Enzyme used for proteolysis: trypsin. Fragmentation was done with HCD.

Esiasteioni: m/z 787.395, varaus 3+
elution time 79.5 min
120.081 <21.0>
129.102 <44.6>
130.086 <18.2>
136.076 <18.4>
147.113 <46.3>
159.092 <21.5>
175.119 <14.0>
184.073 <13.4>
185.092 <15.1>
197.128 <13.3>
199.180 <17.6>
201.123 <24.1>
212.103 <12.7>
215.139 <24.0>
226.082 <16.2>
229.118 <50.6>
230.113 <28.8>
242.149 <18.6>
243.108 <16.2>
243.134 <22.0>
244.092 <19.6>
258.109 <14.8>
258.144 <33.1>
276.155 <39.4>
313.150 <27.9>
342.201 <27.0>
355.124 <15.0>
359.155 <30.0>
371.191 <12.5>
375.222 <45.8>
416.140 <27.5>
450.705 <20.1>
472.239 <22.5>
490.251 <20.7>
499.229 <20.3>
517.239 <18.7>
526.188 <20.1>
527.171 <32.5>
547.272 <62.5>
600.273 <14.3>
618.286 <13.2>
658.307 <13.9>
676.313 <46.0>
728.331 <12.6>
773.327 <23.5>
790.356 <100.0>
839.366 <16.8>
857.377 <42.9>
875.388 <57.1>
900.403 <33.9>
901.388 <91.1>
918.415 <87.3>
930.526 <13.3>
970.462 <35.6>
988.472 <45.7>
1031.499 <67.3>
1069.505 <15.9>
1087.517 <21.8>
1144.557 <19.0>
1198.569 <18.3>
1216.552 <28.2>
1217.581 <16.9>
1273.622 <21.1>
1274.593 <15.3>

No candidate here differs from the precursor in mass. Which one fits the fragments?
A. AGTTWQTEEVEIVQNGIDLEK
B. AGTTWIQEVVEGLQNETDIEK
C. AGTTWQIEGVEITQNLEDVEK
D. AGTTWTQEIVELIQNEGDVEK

It is D, AGTTWTQEIVELIQNEGDVEK. Matched b and y ion counts: 5 for A, 4 for B, 6 for C and 15 for D.

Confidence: 99%
Matched peaks: y1-H2O (129.102) | y1-NH3 (130.086) | y1 (147.113) | imm(W) (159.092) | int. VE-CO (201.123) | b3-H2O (212.103) | int. EI-CO (215.139) | int. NE-H2O (226.082) | int. VE (229.118) | b3 (230.113) | int. IQ (242.149) | int. QN (243.108) | int. EI (243.134) | int. NE (244.092) | int. QE (258.109) | y2-H2O (258.144) | y2 (276.155) | b4-H2O (313.150) | int. EIV (342.201) | int. TQE (359.155) | int. QEI (371.191) | y3 (375.222) | int. NEGD (416.140) | y8-H2O++ (450.705) | y4-H2O (472.239) | y4 (490.251) | b5-H2O (499.229) | b5 (517.239) | y5 (547.272) | b6-H2O (600.273) | b6 (618.286) | y6-H2O (658.307) | y6 (676.313) | b7-H2O (728.331) | y7-NH3 (773.327) | y7 (790.356) | b8-H2O (857.377) | b8 (875.388) | y8-H2O (900.403) | y8-NH3 (901.388) | y8 (918.415) | b9-H2O (970.462) | b9 (988.472) | y9 (1031.499) | b11-H2O (1198.569) | y11 (1273.622)